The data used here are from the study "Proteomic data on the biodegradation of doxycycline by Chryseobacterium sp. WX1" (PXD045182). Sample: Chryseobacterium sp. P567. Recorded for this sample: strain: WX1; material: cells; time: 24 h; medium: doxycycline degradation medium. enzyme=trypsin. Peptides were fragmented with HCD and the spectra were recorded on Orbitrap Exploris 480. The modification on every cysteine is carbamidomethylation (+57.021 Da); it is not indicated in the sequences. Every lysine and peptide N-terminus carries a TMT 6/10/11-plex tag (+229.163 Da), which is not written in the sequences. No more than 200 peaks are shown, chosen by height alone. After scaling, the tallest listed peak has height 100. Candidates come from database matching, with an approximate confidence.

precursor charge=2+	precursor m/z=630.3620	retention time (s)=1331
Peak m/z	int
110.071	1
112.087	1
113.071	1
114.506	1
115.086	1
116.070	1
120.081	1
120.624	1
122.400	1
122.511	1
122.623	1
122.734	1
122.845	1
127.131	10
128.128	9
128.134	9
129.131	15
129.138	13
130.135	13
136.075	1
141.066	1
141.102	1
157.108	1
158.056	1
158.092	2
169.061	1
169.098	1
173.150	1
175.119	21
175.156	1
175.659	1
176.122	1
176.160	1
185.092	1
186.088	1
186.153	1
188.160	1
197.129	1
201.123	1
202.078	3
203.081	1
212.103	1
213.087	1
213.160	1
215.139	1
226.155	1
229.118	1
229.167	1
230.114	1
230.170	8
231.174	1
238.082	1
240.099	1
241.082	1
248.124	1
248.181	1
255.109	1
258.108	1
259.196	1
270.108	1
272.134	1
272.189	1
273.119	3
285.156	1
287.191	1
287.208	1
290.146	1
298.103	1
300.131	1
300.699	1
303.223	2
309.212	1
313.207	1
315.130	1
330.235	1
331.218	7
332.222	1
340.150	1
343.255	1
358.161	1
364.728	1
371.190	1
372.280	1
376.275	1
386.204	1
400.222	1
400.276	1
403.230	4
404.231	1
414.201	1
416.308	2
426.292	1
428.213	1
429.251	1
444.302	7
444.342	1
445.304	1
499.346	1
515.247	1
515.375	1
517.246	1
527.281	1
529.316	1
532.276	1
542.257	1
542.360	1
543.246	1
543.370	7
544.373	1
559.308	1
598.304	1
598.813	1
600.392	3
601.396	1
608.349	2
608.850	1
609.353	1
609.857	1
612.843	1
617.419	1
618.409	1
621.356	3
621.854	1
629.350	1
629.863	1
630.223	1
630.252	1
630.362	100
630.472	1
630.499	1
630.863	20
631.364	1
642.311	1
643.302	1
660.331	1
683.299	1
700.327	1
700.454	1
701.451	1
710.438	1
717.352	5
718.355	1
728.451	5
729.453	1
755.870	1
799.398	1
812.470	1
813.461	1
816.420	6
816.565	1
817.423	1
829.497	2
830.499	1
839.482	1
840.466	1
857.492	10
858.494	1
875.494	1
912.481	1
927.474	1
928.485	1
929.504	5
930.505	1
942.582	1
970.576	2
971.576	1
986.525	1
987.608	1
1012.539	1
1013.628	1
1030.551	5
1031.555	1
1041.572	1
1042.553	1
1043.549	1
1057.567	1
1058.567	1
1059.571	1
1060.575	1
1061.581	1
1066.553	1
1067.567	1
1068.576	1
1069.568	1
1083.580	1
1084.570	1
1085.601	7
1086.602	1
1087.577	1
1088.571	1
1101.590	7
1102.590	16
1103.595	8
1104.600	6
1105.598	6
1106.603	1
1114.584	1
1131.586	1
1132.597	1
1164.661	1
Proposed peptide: TIVGQEIDR (99%)
PTMs: only the fixed ones
Theoretical neutral mass: 1258.7084 Da
Share of listed intensity explained: 78%
Cleavages seen: 8 of 8
From protein: NUDIX hydrolase (EG352_14825, A0AAD0YY39)
Order not fixed by the main ion series: none
Fragment assignments: y1 = 175.119, y2 = 290.146, y3 = 403.230, y4 = 532.276, y5 = 660.331, y6 = 717.352, y7 = 816.420, y8 = 929.504, b1 = 331.218, b2 = 444.302, b3 = 543.370, b4 = 600.392, b5 = 728.451, b6 = 857.492, b7 = 970.576, b8 = 1085.601, y1-H2O = 157.108, y1-NH3 = 158.092, y2-H2O = 272.134, y2-NH3 = 273.119, y3-NH3 = 386.204, y4-NH3 = 515.247, y5-NH3 = 643.302, y6-NH3 = 700.327, y7-NH3 = 799.398, y8-NH3 = 912.481, b2-H2O = 426.292, b5-H2O = 710.438, b6-H2O = 839.482, b6-NH3 = 840.466, a1 = 303.223, a2 = 416.308, a3 = 515.375, a5 = 700.454, a6 = 829.497, a7 = 942.582, parent-H2O 2+ = 621.356, parent 2+ = 630.362, int(GQ) = 186.088, int(ID-CO) = 201.123, int(IV) = 213.160, int(ID) = 229.118, int(QE-CO) = 230.114, int(QE-H2O) = 240.099, int(QE) = 258.108, int(VGQ) = 285.156, int(GQE) = 315.130, int(EID-H2O) = 340.150, int(EID) = 358.161, int(QEI) = 371.190, int(VGQE) = 414.201, int(GQEI) = 428.213, Imm-R-NH3 = 112.087, tag ion = 230.170, tag reporter = 127.131, tag reporter = 128.128, tag reporter = 128.134, tag reporter = 129.131, tag reporter = 129.138, tag reporter = 130.135, y1 iso1 = 176.122, tag ion iso1 = 231.174, b1 iso1 = 332.222, y3 iso1 = 404.231, b2 iso1 = 445.304, b3 iso1 = 544.373, b4 iso1 = 601.396, parent-H2O 2+ iso1 = 621.854, parent 2+ iso1 = 630.863, parent 2+ iso2 = 631.364, a5 iso1 = 701.451, y6 iso1 = 718.355, b5 iso1 = 729.453, y7 iso1 = 817.423, a6 iso1 = 830.499, b6 iso1 = 858.494, y8 iso1 = 930.505, b7 iso1 = 971.576, b8 iso1 = 1086.602